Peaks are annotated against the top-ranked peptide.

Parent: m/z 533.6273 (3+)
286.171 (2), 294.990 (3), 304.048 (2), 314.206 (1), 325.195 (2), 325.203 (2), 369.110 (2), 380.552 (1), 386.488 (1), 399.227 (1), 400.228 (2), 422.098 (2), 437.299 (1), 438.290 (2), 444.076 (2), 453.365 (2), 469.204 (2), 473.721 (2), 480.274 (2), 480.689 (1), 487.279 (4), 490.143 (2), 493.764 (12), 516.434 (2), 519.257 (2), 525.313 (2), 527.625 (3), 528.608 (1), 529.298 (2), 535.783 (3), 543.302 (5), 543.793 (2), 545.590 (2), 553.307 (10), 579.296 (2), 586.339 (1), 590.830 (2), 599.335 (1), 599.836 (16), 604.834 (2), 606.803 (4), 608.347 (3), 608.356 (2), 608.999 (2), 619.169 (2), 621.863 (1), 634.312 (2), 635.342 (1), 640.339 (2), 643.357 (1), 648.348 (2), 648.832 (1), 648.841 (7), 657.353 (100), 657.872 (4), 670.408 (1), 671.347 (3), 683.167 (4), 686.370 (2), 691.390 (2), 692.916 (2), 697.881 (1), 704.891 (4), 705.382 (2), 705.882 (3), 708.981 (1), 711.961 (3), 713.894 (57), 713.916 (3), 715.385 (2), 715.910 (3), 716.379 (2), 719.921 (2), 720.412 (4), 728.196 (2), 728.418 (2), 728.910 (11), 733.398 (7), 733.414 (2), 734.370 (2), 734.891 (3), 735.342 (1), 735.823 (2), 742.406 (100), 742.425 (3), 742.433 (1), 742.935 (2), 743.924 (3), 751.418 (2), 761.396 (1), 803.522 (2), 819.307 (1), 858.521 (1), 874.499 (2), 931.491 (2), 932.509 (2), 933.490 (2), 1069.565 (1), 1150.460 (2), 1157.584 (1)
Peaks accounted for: 286.171 [y(3)]; 325.195 [b(3)]; 438.290 [b(4)]; 553.307 [b(5)]; 716.379 [b(6)]; 493.764 [b(8) 2+]; 543.302 [b(9) 2+]; 599.836 [b(10) 2+]; 657.353 [b(11) 2+]; 713.894 [b(12) 2+]; 742.406 [b(13) 2+]; 590.830 [b(10)-H2O 2+]; 648.348 [b(11)-H2O 2+]; 648.841 [b(11)-NH3 2+]; 704.891 [b(12)-H2O 2+]; 705.382 [b(12)-NH3 2+]; 733.398 [b(13)-H2O 2+]; 525.313 [a(5)]; 527.625 [precursor-H2O 3+]; 399.227 [internal LDLG]; 705.882 [b(12)-NH3 2+ 13C]
Proposed sequence: RPAIDYNRVLDLGP
Estimated confidence: confident
Lower-ranked matches: none
Mods: none
Monoisotopic mass: 1597.8576 Da
Precursor error: +1.5 ppm
Explained intensity: 67%
Backbone bonds with an ion: 10 of 13
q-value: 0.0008
Protein: Pancreatic secretory granule membrane major glycoprotein GP2 (Gp2, Q9D733)
Neutral mass: 1597.860 Da
Residues the ladder does not order: R1-A3, N7-R8

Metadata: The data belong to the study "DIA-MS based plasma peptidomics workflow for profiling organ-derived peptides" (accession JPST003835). The sample was sourced from Mus musculus. Recorded for this sample: material: pancreas; extract: endogenous peptide extract. No digest: the peptides were measured without adding a protease. The peptides were measured on timsTOF HT.